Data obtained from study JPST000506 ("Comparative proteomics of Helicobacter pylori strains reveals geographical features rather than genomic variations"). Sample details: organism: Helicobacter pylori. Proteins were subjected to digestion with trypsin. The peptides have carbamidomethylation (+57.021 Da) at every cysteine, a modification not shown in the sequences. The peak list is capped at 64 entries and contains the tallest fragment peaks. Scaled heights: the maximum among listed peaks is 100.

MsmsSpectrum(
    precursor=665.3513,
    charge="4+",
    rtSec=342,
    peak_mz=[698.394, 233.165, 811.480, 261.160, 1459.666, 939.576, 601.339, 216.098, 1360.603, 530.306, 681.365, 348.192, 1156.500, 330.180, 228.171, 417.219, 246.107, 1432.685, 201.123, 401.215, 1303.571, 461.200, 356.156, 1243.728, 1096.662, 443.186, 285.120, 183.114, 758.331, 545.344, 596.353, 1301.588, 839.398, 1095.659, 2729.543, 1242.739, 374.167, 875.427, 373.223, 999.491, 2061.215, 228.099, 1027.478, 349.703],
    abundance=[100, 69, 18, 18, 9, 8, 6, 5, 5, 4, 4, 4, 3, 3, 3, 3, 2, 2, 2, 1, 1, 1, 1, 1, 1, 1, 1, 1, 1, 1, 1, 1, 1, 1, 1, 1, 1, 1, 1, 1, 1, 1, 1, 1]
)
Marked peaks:
| m/z | ion |
|---|---|
| 183.114 | int LS-H2O |
| 201.123 | int LS |
| 216.098 | int SQ |
| 228.099 | int SAS-H2O |
| 228.171 | int VK |
| 233.165 | a2+ |
| 246.107 | int SAS |
| 261.160 | b2+ |
| 330.180 | b3-H2O+ |
| 348.192 | b3+ |
| 349.703 | y6++ |
| 374.167 | int SASQ |
| 401.215 | b4-H2O+ |
| 417.219 | y3+ |
| 530.306 | y4+ |
| 601.339 | y5+ |
| 681.365 | y6-NH3+ |
| 698.394 | y6+ |
| 811.480 | y7+ |
| 939.576 | y8+ |
| 1095.659 | y10+ |
| 1096.662 | y10+ isotope |
| 1242.739 | y11+ |
| 1243.728 | y11+ isotope |
Peptide: FLSASQSIQHGMEFGVKIPAINQR
Confidence in the match: high
Alternative assignments: none close
Mods: none
Molecular formula: C118H188N34O34S
Theoretical neutral mass: 2657.3748 Da
Precursor mass error: +0.5 ppm
Bonds covered: 10 of 23
Measured neutral mass: 2657.376 Da
Order not fixed by the main ion series: F1-L2, A4-E13, G15-V16, N22-R24